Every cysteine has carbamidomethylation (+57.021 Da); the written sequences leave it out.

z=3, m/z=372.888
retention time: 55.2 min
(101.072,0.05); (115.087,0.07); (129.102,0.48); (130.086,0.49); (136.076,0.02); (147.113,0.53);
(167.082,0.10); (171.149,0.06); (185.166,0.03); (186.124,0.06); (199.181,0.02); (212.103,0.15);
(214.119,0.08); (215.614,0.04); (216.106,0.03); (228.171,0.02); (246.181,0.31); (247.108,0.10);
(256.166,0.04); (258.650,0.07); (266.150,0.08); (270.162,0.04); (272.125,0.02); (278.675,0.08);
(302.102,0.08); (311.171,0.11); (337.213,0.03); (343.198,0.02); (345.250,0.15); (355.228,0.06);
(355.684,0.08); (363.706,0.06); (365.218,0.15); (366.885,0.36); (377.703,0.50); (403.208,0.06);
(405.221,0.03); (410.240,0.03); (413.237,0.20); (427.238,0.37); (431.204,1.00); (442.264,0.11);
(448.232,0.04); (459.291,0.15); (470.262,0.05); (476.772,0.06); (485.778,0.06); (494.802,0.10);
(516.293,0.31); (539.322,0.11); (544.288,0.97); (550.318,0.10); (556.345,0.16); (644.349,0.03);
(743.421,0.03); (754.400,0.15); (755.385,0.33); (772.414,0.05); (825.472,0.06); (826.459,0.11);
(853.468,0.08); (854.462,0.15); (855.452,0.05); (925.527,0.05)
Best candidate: QYRLPNVVK
Match confidence: confident
PTMs: none
Molecular formula: C51H85N15O13
Monoisotopic mass: 1115.6451 Da
Protein match: Heat-shock protein Hsp20 (BSQ49_11185, A0A3S6QRJ1)
Protein's organism: Liquorilactobacillus hordei
Measured neutral mass: 1115.642 Da
Order not fixed by the main ion series: Y2-R3
Fragment ions:
- b3-NH3, 431.204
- b4-NH3, 544.288
- y1, 147.113
- b6-H2O^2, 377.703
- y1-NH3, 130.086
- y1-H2O, 129.102
- b7-H2O^2, 427.238
- precursor-H2O^3, 366.885
- b6-NH3, 755.385
- y2, 246.181
- y5, 556.345
- b6-H2O, 754.400
- b7-NH3, 854.462
- y3, 345.250
- y4, 459.291
- int. PN, 212.103
- int. PNV, 311.171
- y4-NH3, 442.264
- y5-NH3, 539.322
- y8^2, 494.802
- y5^2, 278.675
- b7-H2O, 853.468
- int. NV, 214.119
- int. NV-CO, 186.124
- b8^2, 485.778
- b8-H2O^2, 476.772
- b6, 772.414
- a1, 101.072
- y5-NH3^2, 270.162
- b3, 448.232
- b3-H2O^2, 215.614
- int. PNVV, 410.240
- b3-NH3^2, 216.106
- immonium Y, 136.076
- y2-H2O, 228.171

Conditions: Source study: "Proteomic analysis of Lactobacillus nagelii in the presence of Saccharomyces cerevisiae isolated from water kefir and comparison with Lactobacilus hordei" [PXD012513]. Conditions of this sample: organism: Liquorilactobacillus hordei; strain: TMW 1.1822; material: whole culture cells; treatment: none (single culture); time: 10 hour; medium: water kefir medium. Proteolytic enzyme: trypsin. Run on Q Exactive HF, fragmented with HCD.